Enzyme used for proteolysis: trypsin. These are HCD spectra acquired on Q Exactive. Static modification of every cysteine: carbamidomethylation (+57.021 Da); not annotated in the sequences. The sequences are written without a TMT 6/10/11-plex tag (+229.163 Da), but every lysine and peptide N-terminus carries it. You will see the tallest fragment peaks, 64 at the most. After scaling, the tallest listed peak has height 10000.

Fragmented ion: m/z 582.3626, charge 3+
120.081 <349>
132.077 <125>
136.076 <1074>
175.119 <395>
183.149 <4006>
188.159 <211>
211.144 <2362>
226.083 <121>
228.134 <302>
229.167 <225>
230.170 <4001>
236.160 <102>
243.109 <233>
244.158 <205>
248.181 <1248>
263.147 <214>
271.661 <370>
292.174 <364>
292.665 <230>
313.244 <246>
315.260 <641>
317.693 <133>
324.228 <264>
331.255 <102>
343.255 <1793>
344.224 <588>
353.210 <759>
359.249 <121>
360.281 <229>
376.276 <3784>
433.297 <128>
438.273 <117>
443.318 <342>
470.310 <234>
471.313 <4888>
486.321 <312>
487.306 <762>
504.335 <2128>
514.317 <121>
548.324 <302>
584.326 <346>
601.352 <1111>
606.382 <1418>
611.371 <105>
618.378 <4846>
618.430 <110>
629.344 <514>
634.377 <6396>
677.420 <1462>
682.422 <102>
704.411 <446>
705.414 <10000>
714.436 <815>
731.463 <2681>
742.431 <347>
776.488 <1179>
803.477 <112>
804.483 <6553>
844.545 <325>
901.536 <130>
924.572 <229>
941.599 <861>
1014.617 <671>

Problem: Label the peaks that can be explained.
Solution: imm. Y (136.076), internal PI-CO (183.149), internal PI (211.144), internal IN (228.134), intact tag (230.170), internal NQ (243.109), y_2-NH3^2 (244.158), a_1 (315.260), internal PII (324.228), b_1 (343.255), y_1-NH3 (359.249), y_1 (376.276), internal PIIN (438.273), a_2 (443.318), b_2 (471.313), y_2-H2O (486.321), y_2-NH3 (487.306), y_2 (504.335), y_3-NH3 (601.352), a_3 (606.382), y_3 (618.378), b_3 (634.377), a_4 (677.420), b_4 (705.414), y_4-NH3 (714.436), y_4 (731.463), a_5 (776.488), b_5 (804.483), y_5 (844.545), b_6 (901.536), y_6-NH3 (924.572), y_6 (941.599), b_7 (1014.617)

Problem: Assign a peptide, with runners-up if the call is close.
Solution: LQYAVPIINQK (99%)

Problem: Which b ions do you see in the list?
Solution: b1, b2, b3, b4, b5, b6 and b7.